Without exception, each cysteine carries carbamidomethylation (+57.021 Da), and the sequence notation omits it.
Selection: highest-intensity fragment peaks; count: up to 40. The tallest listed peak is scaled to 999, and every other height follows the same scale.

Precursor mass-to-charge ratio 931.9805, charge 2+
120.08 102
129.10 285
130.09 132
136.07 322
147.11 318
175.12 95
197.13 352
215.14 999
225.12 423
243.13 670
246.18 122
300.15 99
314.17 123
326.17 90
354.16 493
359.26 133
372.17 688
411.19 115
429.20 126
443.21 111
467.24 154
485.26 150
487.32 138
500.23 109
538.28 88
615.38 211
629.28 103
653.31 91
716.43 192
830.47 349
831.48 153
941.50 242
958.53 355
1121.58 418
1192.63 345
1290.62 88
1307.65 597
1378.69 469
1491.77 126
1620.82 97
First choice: EIELADAYQNTGAQLVK, probability 99%
Theoretical neutral mass: 1861.9422 Da; Share of listed intensity explained: 88%; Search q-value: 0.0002; Residues whose order the peaks leave open: E1-I2, G12-A13
Fragment annotation:
129.10 y1-H2O
130.09 y1-NH3
136.07 Y immonium
147.11 y1
215.14 a2
225.12 b2-H2O
243.13 b2
246.18 y2
300.15 int. LAD
314.17 int. ELA
354.16 b3-H2O
359.26 y3
372.17 b3
429.20 int. ELAD
467.24 b4-H2O
485.26 b4
487.32 y4
538.28 b5-H2O
615.38 y6
653.31 b6-H2O
716.43 y7
830.47 y8
941.50 y9-NH3
958.53 y9
1121.58 y10
1192.63 y11
1290.62 y12-NH3
1307.65 y12
1378.69 y13
1491.77 y14
1620.82 y15

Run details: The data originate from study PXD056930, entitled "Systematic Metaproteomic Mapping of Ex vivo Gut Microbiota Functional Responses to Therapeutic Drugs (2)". Recorded for this sample: organism: human gut metagenome; material: feces (ex vivo cultured gut microbiota). Digested with trypsin. The spectra come from Orbitrap Exploris 480, and fragmentation was by HCD.